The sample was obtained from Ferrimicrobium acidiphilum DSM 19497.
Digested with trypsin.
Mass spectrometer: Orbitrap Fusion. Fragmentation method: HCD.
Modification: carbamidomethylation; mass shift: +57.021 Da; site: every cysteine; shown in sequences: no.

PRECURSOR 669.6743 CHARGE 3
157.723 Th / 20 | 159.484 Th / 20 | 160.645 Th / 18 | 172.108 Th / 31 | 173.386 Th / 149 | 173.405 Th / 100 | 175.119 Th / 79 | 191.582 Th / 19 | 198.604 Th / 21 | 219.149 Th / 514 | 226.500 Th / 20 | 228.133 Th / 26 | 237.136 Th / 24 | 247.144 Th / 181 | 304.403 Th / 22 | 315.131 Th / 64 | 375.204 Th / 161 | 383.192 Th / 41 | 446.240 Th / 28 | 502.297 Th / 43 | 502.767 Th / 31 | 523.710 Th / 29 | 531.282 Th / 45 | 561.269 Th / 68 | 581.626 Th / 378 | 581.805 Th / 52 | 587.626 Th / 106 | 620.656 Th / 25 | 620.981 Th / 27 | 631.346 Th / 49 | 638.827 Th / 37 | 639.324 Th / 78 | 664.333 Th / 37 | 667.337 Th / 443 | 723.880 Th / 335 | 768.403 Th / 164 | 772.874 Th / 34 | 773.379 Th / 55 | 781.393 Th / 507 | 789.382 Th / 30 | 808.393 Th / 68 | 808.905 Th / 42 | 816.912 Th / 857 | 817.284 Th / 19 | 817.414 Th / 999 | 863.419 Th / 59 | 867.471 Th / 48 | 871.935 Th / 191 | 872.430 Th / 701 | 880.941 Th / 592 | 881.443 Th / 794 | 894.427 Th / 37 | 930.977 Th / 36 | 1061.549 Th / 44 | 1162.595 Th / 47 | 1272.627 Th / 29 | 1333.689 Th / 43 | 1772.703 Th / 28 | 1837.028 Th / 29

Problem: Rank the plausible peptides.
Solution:
- FVQADIGNTGHVHEVLDR (prob. 99%)

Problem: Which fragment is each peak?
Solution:
- y1, 175.12
- y4, 502.30
- y5, 631.35
- y6, 768.40
- y7, 867.47
- y8^2, 502.77
- y9, 1061.55
- y9^2, 531.28
- y10, 1162.60
- y10^2, 581.81
- y11^2, 638.83
- y12^2, 667.34
- y13^2, 723.88
- y14^2, 781.39
- y15^2, 816.91
- y16^2, 880.94
- y16^3, 587.63
- y17^3, 620.66
- b2, 247.14
- b3, 375.20
- b4, 446.24
- b5, 561.27
- y14-17^2, 772.87
- y15-17^2, 808.39
- y16-18^2, 871.94
- y16-17^2, 872.43
- a2, 219.15
- internal VQ, 228.13
- internal HV, 237.14
- internal QAD, 315.13
- y14-17^2 iso1, 773.38
- y15^2 iso1, 817.41
- y16^2 iso1, 881.44